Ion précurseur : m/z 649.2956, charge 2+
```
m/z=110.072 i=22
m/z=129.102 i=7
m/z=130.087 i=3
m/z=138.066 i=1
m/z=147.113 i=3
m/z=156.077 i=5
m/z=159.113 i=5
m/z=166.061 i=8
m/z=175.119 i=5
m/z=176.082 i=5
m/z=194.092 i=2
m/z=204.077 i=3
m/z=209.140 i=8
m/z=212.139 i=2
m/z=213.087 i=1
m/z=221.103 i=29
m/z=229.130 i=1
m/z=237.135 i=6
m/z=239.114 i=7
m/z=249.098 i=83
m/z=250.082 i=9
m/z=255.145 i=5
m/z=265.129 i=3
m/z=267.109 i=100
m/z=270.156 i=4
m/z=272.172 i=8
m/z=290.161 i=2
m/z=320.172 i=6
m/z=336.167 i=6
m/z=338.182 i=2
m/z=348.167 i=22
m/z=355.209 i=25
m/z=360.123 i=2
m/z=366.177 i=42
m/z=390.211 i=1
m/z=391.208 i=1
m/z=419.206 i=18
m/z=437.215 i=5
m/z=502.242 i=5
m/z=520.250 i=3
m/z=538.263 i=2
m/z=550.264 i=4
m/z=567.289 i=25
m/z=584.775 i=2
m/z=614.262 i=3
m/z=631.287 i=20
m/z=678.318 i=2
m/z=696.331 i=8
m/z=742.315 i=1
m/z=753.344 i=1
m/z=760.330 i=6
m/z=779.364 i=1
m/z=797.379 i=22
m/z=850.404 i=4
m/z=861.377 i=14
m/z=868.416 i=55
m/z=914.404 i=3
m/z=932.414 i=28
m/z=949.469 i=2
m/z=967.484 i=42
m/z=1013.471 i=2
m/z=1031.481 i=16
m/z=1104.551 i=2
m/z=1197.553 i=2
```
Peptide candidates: {"EHVATEPDM[+15.9949]PR": "99%"}
PTMs: oxidation on M9
Theoretical neutral mass: 1296.5769 Da
Error: -0.2 ppm
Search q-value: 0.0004
Source protein: Intermembrane lipid transfer protein VPS13B isoform X1 (LOC118268317, A0A9R0F2I5)
Protein's organism: Spodoptera frugiperda
Interpreted peaks:
```
m/z=110.072 i=22 annotation=imm H
m/z=129.102 i=7 annotation=unknown
m/z=130.087 i=3 annotation=unknown
m/z=138.066 i=1 annotation=unknown
m/z=147.113 i=3 annotation=unknown
m/z=156.077 i=5 annotation=unknown
m/z=159.113 i=5 annotation=unknown
m/z=166.061 i=8 annotation=unknown
m/z=175.119 i=5 annotation=y1
m/z=176.082 i=5 annotation=unknown
m/z=194.092 i=2 annotation=unknown
m/z=204.077 i=3 annotation=unknown
m/z=209.140 i=8 annotation=internal HV-28
m/z=212.139 i=2 annotation=unknown
m/z=213.087 i=1 annotation=internal PD
m/z=221.103 i=29 annotation=unknown
m/z=229.130 i=1 annotation=unknown
m/z=237.135 i=6 annotation=internal HV
m/z=239.114 i=7 annotation=a2
m/z=249.098 i=83 annotation=b2-18
m/z=250.082 i=9 annotation=unknown
m/z=255.145 i=5 annotation=y2-17
m/z=265.129 i=3 annotation=unknown
m/z=267.109 i=100 annotation=b2
m/z=270.156 i=4 annotation=unknown
m/z=272.172 i=8 annotation=y2
m/z=290.161 i=2 annotation=unknown
m/z=320.172 i=6 annotation=unknown
m/z=336.167 i=6 annotation=unknown
m/z=338.182 i=2 annotation=a3
m/z=348.167 i=22 annotation=b3-18
m/z=355.209 i=25 annotation=y3-64
m/z=360.123 i=2 annotation=internal PDM[+15.9949]
m/z=366.177 i=42 annotation=b3
m/z=390.211 i=1 annotation=unknown
m/z=391.208 i=1 annotation=unknown
m/z=419.206 i=18 annotation=y3
m/z=437.215 i=5 annotation=b4
m/z=502.242 i=5 annotation=unknown
m/z=520.250 i=3 annotation=b5-18
m/z=538.263 i=2 annotation=b5
m/z=550.264 i=4 annotation=unknown
m/z=567.289 i=25 annotation=y5-64
m/z=584.775 i=2 annotation=y10(2+)
m/z=614.262 i=3 annotation=y5-17
m/z=631.287 i=20 annotation=y5
m/z=678.318 i=2 annotation=unknown
m/z=696.331 i=8 annotation=y6-64
m/z=742.315 i=1 annotation=y6-18
m/z=753.344 i=1 annotation=unknown
m/z=760.330 i=6 annotation=y6
m/z=779.364 i=1 annotation=unknown
m/z=797.379 i=22 annotation=y7-64
m/z=850.404 i=4 annotation=unknown
m/z=861.377 i=14 annotation=y7
m/z=868.416 i=55 annotation=y8-64
m/z=914.404 i=3 annotation=y8-18
m/z=932.414 i=28 annotation=y8
m/z=949.469 i=2 annotation=unknown
m/z=967.484 i=42 annotation=y9-64
m/z=1013.471 i=2 annotation=y9-18
m/z=1031.481 i=16 annotation=y9
m/z=1104.551 i=2 annotation=y10-64
m/z=1197.553 i=2 annotation=unknown
```

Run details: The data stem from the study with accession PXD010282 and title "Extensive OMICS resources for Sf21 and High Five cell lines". Organisms in this study: Spodoptera frugiperda and Trichoplusia ni. Sample conditions: strain: Sf21; material: cells; extract: tryptic peptides, high pH reversed-phase prefractionated; method: MaxQuant Andromeda peak list, HCD FTMS. Peptides were produced with trypsin as the protease. Note that fragments of known charge are reported as if singly charged.